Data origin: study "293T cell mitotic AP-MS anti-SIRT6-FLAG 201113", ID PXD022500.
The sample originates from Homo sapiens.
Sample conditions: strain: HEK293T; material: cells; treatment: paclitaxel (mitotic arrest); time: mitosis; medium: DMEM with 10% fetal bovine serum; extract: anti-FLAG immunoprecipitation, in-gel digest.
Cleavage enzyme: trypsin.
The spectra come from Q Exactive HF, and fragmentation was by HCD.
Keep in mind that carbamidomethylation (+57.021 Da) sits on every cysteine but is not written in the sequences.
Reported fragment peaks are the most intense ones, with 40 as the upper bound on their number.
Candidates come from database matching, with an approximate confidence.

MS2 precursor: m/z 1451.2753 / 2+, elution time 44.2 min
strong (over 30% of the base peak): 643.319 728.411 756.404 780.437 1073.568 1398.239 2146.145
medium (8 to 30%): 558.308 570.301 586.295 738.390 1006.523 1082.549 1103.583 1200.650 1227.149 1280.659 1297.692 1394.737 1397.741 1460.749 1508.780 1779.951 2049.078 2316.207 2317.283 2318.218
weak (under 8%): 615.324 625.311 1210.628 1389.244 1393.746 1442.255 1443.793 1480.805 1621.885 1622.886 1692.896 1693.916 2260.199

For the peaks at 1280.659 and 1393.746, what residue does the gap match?
With a residue mass of 113.084, leucine or isoleucine (L/I) matches the gap of 113.087.

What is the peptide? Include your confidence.
YITAHGLPPTASALGPGPPPPEPLPGSGPR
P(correct): 98%

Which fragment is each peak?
{"570.301": "y(6)+", "586.295": "b(5)+", "615.324": "a(6)+", "625.311": "b(6)-H2O+", "643.319": "b(6)+", "728.411": "a(7)+", "738.390": "b(7)-H2O+", "756.404": "b(7)+", "780.437": "y(8)+", "1006.523": "y(10)+", "1073.568": "y(23)++", "1103.583": "y(11)+", "1200.650": "y(12)+", "1227.149": "y(26)++", "1280.659": "b(13)+", "1297.692": "y(13)+", "1393.746": "b(14)+", "1442.255": "precursor-H2O++", "1508.780": "y(16)+", "1621.885": "y(17)+", "1622.886": "y(17)+ isotope", "1692.896": "y(18)+", "1779.951": "y(19)+", "2049.078": "y(22)+", "2146.145": "y(23)+", "2316.207": "y(25)+"}

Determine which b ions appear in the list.
b5, b6, b7, b13 and b14.

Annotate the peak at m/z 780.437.
m/z 780.437 = y(8)+; the last 8 residues (PLPGSGPR), charge 1+.

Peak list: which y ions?
y6, y8, y10, y11, y12, y13, y16, y17, y18, y19, y22, y23, y25 and y26.